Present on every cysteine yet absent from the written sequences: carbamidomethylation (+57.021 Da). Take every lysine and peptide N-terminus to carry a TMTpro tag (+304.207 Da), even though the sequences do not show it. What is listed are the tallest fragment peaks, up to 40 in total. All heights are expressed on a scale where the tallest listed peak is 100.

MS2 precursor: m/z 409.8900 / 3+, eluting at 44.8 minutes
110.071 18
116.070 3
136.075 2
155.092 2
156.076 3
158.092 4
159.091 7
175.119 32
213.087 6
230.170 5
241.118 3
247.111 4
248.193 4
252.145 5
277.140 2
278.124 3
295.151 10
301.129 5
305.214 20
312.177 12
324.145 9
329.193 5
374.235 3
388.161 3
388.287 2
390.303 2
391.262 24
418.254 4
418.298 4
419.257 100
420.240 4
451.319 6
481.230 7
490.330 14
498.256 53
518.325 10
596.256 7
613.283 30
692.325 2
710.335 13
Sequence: NVPN(+0.98)WHR 0.99
Modifications: deamidation on N4
Elemental formula: C49[13C]7H83N15[15N]2O14
Error: +0.1 ppm
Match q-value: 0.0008
Measured neutral mass: 1226.648 Da
Marked peaks: 175.119 [y1]; 312.177 [y2]; 498.256 [y3]; 613.283 [y4]; 710.335 [y5]; 419.257 [b1]; 518.325 [b2]; 158.092 [y1-17]; 295.151 [y2-17]; 481.230 [y3-17]; 241.118 [y3-17(2+)]; 596.256 [y4-17]; 391.262 [a1]; 490.330 [a2]; 213.087 [int PN(+0.98)]; 324.145 [int WH]; 110.071 [Imm-H]; 159.091 [Imm-W]; 305.214 [intact tag]

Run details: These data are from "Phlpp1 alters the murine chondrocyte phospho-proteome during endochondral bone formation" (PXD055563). The biological source of the sample is Mus musculus. Conditions of this sample: material: chondrocytes; extract: total protein (unenriched); fraction: 12. Peptides were generated by digestion with trypsin. Acquired on Orbitrap Fusion Lumos.